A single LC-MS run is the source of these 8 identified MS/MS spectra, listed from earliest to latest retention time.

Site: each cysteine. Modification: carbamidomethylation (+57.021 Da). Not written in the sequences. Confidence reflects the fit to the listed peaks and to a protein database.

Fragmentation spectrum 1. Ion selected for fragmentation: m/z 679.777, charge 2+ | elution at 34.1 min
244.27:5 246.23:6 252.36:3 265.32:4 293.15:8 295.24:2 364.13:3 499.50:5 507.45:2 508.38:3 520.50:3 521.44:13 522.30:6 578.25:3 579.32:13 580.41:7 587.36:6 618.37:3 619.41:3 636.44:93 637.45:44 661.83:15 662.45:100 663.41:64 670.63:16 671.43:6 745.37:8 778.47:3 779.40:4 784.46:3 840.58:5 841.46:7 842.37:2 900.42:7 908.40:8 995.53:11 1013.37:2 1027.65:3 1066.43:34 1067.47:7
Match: YEASYDMSDSGK[Label:13C(6)], good, 85%
Peak identities:
mz,ion
1066.43,y10
670.63,p-H2O²⁺
995.53,y9
908.40,y8
745.37,y7
293.15,b2
1067.47,y10 iso1
364.13,b3

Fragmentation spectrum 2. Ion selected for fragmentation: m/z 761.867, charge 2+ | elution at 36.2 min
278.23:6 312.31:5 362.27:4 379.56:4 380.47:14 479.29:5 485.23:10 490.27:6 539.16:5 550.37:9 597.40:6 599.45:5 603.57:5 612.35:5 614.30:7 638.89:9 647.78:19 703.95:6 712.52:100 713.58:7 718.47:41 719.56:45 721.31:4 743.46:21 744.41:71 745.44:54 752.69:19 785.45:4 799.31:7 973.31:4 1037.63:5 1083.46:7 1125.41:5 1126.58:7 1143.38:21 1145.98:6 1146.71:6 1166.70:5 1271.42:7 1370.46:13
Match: DIQENDEEAVQVK[Label:13C(6)], firm, 99%
Peak identities:
mz,ion
1143.38,b10
647.78,y11²⁺
752.69,p-H2O²⁺
380.47,y3
1370.46,b12
550.37,y5
638.89,y11-H2O²⁺
1271.42,b11
1037.63,y9
479.29,y4
1125.41,b10-H2O
362.27,y3-H2O
973.31,b8

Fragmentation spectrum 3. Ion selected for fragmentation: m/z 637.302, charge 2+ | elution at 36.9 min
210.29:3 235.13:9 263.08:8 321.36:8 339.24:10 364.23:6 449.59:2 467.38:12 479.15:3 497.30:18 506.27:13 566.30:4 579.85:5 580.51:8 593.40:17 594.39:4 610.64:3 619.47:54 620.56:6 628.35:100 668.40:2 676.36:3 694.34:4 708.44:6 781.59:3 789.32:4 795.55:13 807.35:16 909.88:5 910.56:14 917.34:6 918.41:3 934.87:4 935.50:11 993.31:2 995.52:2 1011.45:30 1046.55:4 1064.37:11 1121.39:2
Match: DFTDSQLQEGK[Label:13C(6)], firm, 99%
Peak identities:
mz,ion
628.35,p-H2O²⁺
1011.45,y9
497.30,y9-H2O²⁺
807.35,b7
910.56,y8
506.27,y9²⁺
795.55,y7
467.38,y4
1064.37,b9
935.50,b8
339.24,y3
235.13,a2
321.36,y3-H2O
263.08,b2
580.51,y5
917.34,b8-H2O
708.44,y6
364.23,b3
579.85,y10²⁺
566.30,b5
789.32,b7-H2O
694.34,b6
1046.55,b9-H2O
210.29,y2
479.15,b4
676.36,b6-H2O
1121.39,b10

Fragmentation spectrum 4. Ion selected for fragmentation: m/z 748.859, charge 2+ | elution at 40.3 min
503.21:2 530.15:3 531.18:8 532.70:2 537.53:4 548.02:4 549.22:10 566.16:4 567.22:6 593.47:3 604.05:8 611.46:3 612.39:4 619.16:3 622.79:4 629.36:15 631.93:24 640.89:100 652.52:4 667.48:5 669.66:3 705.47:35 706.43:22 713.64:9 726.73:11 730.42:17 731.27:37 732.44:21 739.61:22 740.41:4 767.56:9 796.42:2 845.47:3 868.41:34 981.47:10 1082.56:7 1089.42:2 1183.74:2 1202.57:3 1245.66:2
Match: TDPTTLTDDEINR[Label:13C(6)], firm, 99%
Peak identities:
mz,ion
640.89,y11²⁺
868.41,y7
631.93,y11-H2O²⁺
739.61,p-H2O²⁺
730.42,b7
629.36,b6
981.47,y8
767.56,y6
1082.56,y9
652.52,y5
537.53,y4
611.46,b6-H2O
1202.57,b11
845.47,b8
1089.42,b10
1183.74,y10

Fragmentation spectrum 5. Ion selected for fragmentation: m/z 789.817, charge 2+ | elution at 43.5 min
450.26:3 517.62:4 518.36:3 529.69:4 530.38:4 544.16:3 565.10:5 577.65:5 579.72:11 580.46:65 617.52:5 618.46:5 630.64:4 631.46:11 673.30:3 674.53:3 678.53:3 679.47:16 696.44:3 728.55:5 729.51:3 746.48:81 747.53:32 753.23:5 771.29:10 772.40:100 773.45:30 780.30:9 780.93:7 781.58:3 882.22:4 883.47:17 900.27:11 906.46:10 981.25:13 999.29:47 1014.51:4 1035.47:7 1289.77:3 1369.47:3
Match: CECDMGFVPSADGK[Label:13C(6)], firm, 99%
Peak identities:
mz,ion
580.46,y6
999.29,b8
883.47,y9
679.47,y7
981.25,b8-H2O
900.27,b7
780.93,p-H2O²⁺
565.10,b4
753.23,b6
1014.51,y10
882.22,b7-H2O
450.26,b3
1369.47,b12

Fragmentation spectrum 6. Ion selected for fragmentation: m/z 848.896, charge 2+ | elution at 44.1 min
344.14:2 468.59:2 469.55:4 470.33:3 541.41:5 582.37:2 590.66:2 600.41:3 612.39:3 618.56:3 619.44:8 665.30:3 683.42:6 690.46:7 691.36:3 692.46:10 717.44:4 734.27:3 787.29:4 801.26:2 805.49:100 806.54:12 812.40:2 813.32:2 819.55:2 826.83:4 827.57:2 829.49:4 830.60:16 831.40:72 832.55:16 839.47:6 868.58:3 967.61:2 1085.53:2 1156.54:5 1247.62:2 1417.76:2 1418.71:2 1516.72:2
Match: DVAVSEEVGQAACEAR[Label:13C(6)], good, 90%
Peak identities:
mz,ion
683.42,y6
1156.54,b12
541.41,y4
829.49,b8
612.39,y5
1516.72,b15
967.61,y9
1085.53,b11

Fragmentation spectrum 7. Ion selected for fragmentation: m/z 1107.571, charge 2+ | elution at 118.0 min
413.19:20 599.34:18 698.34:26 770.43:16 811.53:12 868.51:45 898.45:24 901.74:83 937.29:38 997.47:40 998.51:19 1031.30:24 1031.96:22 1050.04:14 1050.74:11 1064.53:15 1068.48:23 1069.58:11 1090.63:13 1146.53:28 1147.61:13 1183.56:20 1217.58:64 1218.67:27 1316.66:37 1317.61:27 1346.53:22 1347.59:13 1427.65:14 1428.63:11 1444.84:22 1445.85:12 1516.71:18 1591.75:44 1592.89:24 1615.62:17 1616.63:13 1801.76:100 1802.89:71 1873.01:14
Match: DPEAPIFQVADYGIVADLFK[Label:13C(6)], firm, 99%
Peak identities:
mz,ion
1801.76,b17 or y16
901.74,y16²⁺
1217.58,y11
868.51,y8
1591.75,y14
997.47,b9
937.29,y17²⁺
1316.66,y12
1146.53,y10
1218.67,y11 iso1
1317.61,y12 iso1
698.34,y6
1592.89,y14 iso1
898.45,b8
1068.48,b10
1444.84,y13
1346.53,b12
413.19,y3 or b4
1183.56,b11
998.51,b9 iso1
1516.71,b14
599.34,y5
1615.62,b15
770.43,b7
1050.04,y19²⁺
1427.65,y13-NH3
1873.01,y17
1347.59,b12 iso1
1616.63,b15 iso1
1147.61,y10 iso1
811.53,y7
1445.85,y13 iso1
1428.63,y13-NH3 iso1
1069.58,b10 iso1

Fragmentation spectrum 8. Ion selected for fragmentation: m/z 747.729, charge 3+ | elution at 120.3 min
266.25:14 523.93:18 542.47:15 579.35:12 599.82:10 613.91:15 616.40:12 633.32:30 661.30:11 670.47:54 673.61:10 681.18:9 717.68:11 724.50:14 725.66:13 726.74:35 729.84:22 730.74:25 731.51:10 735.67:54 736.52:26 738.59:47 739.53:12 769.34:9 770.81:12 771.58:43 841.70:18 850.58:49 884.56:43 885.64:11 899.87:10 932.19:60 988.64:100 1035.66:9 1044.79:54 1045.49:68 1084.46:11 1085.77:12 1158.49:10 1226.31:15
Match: ELEAVCQDVLSLLDNYLIK[Label:13C(6)], good, 90%
Peak identities:
mz,ion
988.64,b17²⁺
1045.49,b18²⁺
932.19,b16²⁺
735.67,b13²⁺
670.47,b12-H2O²⁺
850.58,y14²⁺ or b15²⁺
884.56,y7
771.58,y6
841.70,b15-H2O²⁺ or y14-H2O²⁺
613.91,b11-H2O²⁺
542.47,y4 or b5
266.25,y2
579.35,b10²⁺
770.81,y13²⁺
885.64,y7 iso1
599.82,y10²⁺

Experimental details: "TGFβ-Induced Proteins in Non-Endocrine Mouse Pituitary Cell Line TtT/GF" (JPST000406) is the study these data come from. This sample is of Mus musculus origin. The sample: strain: TtT/GF; material: cultured cells; silac mix: vehicle (light) and TGFβ (heavy); fraction: fraction 1. Proteolysis was carried out with trypsin. Spectra from LTQ Orbitrap. The fragment scans are low resolution (about ±0.5 m/z).